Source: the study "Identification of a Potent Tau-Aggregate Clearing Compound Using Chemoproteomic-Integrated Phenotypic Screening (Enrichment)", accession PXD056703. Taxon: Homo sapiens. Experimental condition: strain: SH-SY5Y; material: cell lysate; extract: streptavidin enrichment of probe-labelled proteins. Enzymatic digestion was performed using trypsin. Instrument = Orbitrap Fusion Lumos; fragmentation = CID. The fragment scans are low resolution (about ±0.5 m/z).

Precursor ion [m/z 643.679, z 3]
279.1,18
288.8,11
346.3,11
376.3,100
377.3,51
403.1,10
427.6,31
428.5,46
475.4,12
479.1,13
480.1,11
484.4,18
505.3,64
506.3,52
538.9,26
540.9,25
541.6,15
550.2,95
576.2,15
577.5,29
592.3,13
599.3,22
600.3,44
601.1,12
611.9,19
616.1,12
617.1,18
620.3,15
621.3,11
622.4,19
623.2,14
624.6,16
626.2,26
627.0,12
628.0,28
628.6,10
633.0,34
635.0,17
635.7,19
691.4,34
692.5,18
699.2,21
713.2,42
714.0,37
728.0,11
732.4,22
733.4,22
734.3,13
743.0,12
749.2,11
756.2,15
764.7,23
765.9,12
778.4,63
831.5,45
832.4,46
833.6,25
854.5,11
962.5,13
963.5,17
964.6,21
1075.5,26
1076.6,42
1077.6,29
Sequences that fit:
#1 FGVVTEVVMIYDAEK(+229.16), 99%
Modifications: a TMT 6/10/11-plex tag on K15 | Elemental formula: C86[13C]4H142N17[15N]O26S | Explained intensity: 33% | Cleavages seen: 8 of 14 | Protein: DAZ-associated protein 1 (DAZAP1, Q96EP5) | Residues: 136-150 | Measured neutral mass: 1928.015 Da
Annotated peaks:
m/z 288.8: y(3)^2+
m/z 346.3: y(4)^2+
m/z 376.3: y(1)
m/z 484.4: y(6)^2+
m/z 505.3: y(2)
m/z 550.2: y(7)^2+
m/z 576.2: y(3)
m/z 599.3: y(8)^2+
m/z 691.4: y(4)
m/z 692.5: y(4) isotope
m/z 713.2: b(13)^2+ or y(10)^2+
m/z 732.4: b(7)
m/z 831.5: b(8)
m/z 962.5: b(9)
m/z 1075.5: b(10)